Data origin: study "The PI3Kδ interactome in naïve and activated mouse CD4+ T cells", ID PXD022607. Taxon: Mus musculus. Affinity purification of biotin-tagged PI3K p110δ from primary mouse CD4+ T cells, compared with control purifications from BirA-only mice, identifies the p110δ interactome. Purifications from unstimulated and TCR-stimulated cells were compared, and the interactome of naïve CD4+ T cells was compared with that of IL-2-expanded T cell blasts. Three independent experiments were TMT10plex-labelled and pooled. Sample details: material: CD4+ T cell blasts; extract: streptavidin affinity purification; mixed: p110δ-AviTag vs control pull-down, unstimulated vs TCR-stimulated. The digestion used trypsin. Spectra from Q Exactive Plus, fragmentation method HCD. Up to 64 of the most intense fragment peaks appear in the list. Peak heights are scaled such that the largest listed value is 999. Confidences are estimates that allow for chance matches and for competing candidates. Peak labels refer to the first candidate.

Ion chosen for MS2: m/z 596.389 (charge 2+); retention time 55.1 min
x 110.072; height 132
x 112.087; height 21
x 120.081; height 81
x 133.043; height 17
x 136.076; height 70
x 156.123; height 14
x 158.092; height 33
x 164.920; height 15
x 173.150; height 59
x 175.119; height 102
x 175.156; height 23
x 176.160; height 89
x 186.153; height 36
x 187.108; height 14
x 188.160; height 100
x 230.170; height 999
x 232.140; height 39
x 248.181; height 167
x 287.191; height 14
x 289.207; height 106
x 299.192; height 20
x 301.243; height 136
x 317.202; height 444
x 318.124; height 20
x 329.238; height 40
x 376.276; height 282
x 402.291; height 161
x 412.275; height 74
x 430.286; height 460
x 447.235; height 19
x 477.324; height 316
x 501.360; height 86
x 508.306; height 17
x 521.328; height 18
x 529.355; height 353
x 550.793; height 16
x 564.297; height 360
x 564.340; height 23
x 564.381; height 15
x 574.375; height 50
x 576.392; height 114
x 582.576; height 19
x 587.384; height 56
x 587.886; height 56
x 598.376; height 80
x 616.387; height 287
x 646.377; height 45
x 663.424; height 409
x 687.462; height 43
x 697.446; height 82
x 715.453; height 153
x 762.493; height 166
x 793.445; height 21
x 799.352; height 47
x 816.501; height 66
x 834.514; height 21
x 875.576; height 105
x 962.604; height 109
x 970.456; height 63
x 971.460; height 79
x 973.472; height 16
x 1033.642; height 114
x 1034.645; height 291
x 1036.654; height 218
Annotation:
376.276 y1 +K[TMT6plex]
477.324 y2 +T
576.392 y3 +V
663.424 y4 +S
762.493 y5 +V
875.576 y6 +L
317.202 b1 +[TMT6plex]-S
430.286 b2 +L
529.355 b3 +V
616.387 b4 +S
715.453 b5 +V
816.501 b6 +T
412.275 b2-H2O
598.376 b4-H2O
697.446 b5-H2O
289.207 a1
402.291 a2
501.360 a3
687.462 a5
587.384 precursor-H2O^2
187.108 internal VS
230.170 whole tag
587.886 precursor-H2O^2+i
Ranking: {"[TMT6plex]-SLVSVTK[TMT6plex]": "99%"}
Mods: a TMT 6/10/11-plex tag on the N-terminus and a TMT 6/10/11-plex tag on K7; Chemical formula: C48[13C]8H100N10[15N]2O15; Monoisotopic mass: 1190.7640 Da; Share of listed intensity explained: 64%; Cleavages seen: 6 of 6; Measured neutral mass: 1190.763 Da